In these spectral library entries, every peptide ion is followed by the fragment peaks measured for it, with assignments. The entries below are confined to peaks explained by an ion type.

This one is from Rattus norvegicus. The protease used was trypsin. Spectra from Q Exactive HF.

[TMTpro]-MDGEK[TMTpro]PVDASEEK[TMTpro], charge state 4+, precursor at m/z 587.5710
mz 159.076 intensity 2 internal AS
mz 169.133 intensity 8 internal PV-CO
mz 187.071 intensity 2 internal GE
mz 189.087 intensity 3 internal SE-CO
mz 197.128 intensity 3 internal PV
mz 199.071 intensity 2 internal SE-H2O
mz 217.082 intensity 3 internal SE
mz 226.164 intensity 1 y(1)^2
mz 305.214 intensity 10 whole tag
mz 312.155 intensity 17 internal PVD
mz 383.192 intensity 3 internal PVDA
mz 436.255 intensity 4 b(1)
mz 451.320 intensity 24 y(1)
mz 551.282 intensity 7 b(2)
mz 562.353 intensity 8 y(2)-H2O
mz 580.362 intensity 23 y(2)
mz 608.303 intensity 6 b(3)
mz 619.373 intensity 2 internal GEK[TMTpro]
mz 709.351 intensity 2 a(4)
mz 709.405 intensity 9 y(3)
mz 737.346 intensity 9 b(4)
mz 744.457 intensity 3 internal K[TMTpro]PVD
mz 778.426 intensity 2 y(4)-H2O
mz 796.437 intensity 8 y(4)
mz 867.474 intensity 2 y(5)
mz 964.490 intensity 1 y(6)-H2O
mz 982.503 intensity 4 y(6)
mz 1141.653 intensity 18 a(5)
mz 1151.637 intensity 6 b(5)-H2O
mz 1169.647 intensity 100 b(5)
mz 1178.625 intensity 2 y(8)
mz 1266.698 intensity 2 b(6)
mz 1337.774 intensity 5 a(7)
mz 1365.769 intensity 8 b(7)
mz 1480.796 intensity 23 b(8)
mz 1551.833 intensity 6 b(9)
mz 1620.854 intensity 6 b(10)-H2O
mz 1638.865 intensity 3 b(10)
mz 1767.906 intensity 2 b(11)
ID confidence: 99%

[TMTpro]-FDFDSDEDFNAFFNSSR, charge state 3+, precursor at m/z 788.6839
mz 120.081 intensity 100 imm. F
mz 175.119 intensity 8 y(1)
mz 305.215 intensity 13 whole tag
mz 567.310 intensity 23 b(2)
mz 610.294 intensity 20 y(5)
mz 714.379 intensity 14 b(3)
mz 757.363 intensity 28 y(6)
mz 828.400 intensity 18 y(7)
mz 829.405 intensity 29 b(4)
mz 916.437 intensity 9 b(5)
mz 942.443 intensity 21 y(8)
mz 1031.464 intensity 14 b(6)
mz 1275.534 intensity 20 b(8)
ID confidence: 99%

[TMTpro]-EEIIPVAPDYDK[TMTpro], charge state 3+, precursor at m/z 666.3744
mz 136.076 intensity 7 imm. Y
mz 169.133 intensity 22 internal PV-CO
mz 183.149 intensity 4 internal IP-CO
mz 185.092 intensity 9 internal PD-CO
mz 197.128 intensity 21 internal PV
mz 211.144 intensity 5 internal IP
mz 213.087 intensity 21 internal PD
mz 268.165 intensity 15 internal PVA
mz 284.124 intensity 4 internal APD
mz 305.214 intensity 10 whole tag
mz 434.257 intensity 8 b(1)
mz 451.320 intensity 69 y(1)
mz 491.177 intensity 4 internal PDYD
mz 563.299 intensity 36 b(2)
mz 566.346 intensity 23 y(2)
mz 648.389 intensity 14 a(3)
mz 676.383 intensity 86 b(3)
mz 729.410 intensity 31 y(3)
mz 761.472 intensity 8 a(4)
mz 771.456 intensity 4 b(4)-H2O
mz 789.467 intensity 100 b(4)
mz 844.437 intensity 28 y(4)
mz 923.476 intensity 4 y(5)-H2O
mz 941.489 intensity 60 y(5)
mz 985.588 intensity 11 b(6)
mz 1012.527 intensity 11 y(6)
mz 1056.625 intensity 5 b(7)
mz 1153.671 intensity 7 b(8)
ID confidence: 99%

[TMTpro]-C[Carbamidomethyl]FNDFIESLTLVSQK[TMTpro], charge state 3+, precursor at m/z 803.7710
mz 120.081 intensity 35 imm. F
mz 187.144 intensity 2 internal LT-CO
mz 197.128 intensity 3 internal LT-H2O
mz 199.071 intensity 2 internal ES-H2O
mz 215.139 intensity 5 internal LT
mz 217.082 intensity 1 internal ES
mz 243.134 intensity 4 internal IE
mz 284.161 intensity 9 internal SLT-H2O
mz 302.171 intensity 3 internal SLT
mz 305.215 intensity 4 whole tag
mz 312.155 intensity 6 internal IES-H2O
mz 330.166 intensity 2 internal IES
mz 377.145 intensity 1 internal FND
mz 451.320 intensity 29 y(1)
mz 465.245 intensity 7 b(1)
mz 561.370 intensity 1 y(2)-H2O
mz 562.352 intensity 5 y(2)-NH3
mz 579.379 intensity 16 y(2)
mz 612.313 intensity 5 b(2)
mz 648.401 intensity 2 y(3)-H2O
mz 649.382 intensity 3 y(3)-NH3
mz 666.411 intensity 59 y(3)
mz 726.356 intensity 8 b(3)
mz 748.450 intensity 2 y(4)-NH3
mz 765.479 intensity 34 y(4)
mz 824.358 intensity 2 b(4)-NH3
mz 841.383 intensity 81 b(4)
mz 878.563 intensity 10 y(5)
mz 960.457 intensity 10 a(5)
mz 971.424 intensity 3 b(5)-NH3
mz 979.611 intensity 11 y(6)
mz 988.451 intensity 100 b(5)
mz 1073.540 intensity 4 a(6)
mz 1084.511 intensity 2 b(6)-NH3
mz 1101.536 intensity 57 b(6)
mz 1202.583 intensity 1 a(7)
mz 1212.557 intensity 2 b(7)-H2O
mz 1230.578 intensity 30 b(7)
mz 1299.600 intensity 21 b(8)-H2O
mz 1317.610 intensity 13 b(8)
mz 1412.684 intensity 3 b(9)-H2O
mz 1430.697 intensity 2 b(9)
mz 1513.731 intensity 10 b(10)-H2O
mz 1531.743 intensity 8 b(10)
ID confidence: 99%